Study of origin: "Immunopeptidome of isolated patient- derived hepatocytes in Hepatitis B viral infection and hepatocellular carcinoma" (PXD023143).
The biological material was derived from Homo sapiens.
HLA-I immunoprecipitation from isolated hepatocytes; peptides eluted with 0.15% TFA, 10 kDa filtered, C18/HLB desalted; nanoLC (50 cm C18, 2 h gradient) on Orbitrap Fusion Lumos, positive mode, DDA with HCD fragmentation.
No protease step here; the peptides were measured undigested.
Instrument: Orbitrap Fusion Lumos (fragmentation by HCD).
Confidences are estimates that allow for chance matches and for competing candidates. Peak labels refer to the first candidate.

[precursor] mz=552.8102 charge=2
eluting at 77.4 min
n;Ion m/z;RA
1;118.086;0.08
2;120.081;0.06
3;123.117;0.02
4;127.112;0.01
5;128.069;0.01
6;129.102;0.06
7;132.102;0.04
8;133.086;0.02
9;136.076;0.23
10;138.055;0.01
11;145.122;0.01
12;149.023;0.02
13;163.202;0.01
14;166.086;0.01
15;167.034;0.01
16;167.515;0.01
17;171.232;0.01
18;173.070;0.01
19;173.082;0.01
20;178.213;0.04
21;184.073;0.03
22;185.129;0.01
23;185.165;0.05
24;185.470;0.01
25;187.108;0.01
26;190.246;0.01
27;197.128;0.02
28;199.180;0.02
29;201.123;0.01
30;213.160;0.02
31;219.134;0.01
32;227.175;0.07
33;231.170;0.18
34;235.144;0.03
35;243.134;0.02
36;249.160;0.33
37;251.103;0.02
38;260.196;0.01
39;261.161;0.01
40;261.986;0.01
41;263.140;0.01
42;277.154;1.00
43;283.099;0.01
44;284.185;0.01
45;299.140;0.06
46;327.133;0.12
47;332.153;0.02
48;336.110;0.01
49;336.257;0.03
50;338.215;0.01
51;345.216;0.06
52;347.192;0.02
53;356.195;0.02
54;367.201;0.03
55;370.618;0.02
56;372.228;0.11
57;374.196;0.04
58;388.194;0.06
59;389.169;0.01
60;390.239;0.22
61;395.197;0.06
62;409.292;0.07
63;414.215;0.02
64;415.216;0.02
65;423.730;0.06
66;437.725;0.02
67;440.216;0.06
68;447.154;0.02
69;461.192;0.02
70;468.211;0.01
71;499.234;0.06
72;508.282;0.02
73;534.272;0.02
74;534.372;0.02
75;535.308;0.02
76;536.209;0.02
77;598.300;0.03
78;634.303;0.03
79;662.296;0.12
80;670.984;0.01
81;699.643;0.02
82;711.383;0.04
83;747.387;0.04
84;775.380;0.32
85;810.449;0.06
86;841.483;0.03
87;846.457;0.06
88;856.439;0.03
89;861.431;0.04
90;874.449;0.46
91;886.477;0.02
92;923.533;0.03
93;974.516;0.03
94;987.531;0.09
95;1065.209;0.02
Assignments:
m/z 118.086: y1+
m/z 136.076: imm(Y)
m/z 213.160: y2-H2O+
m/z 231.170: y2+
m/z 372.228: y6++
m/z 388.194: b6++
m/z 414.215: int(LHY)
m/z 437.725: b7++
m/z 499.234: b4+
m/z 598.300: b5-CH4SO+
m/z 634.303: a5+
m/z 662.296: b5+
m/z 711.383: b6-CH4SO+
m/z 747.387: a6+
m/z 775.380: b6+
m/z 810.449: b7-CH4SO+
m/z 846.457: a7+
m/z 856.439: b7-H2O+
m/z 874.449: b7+
m/z 923.533: b8-CH4SO+
m/z 987.531: b8+
Shortlist:
1. TM[Oxidation]LHYLVLV (confidence 0.99)
Modified residues: oxidation on M2; Formula: C52H85N11O13S; Theoretical neutral mass: 1103.6049 Da; Share of listed intensity explained: 38%; Bond coverage: 6 of 8; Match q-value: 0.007; Species: Homo sapiens; Residues whose order the peaks leave open: T1-L3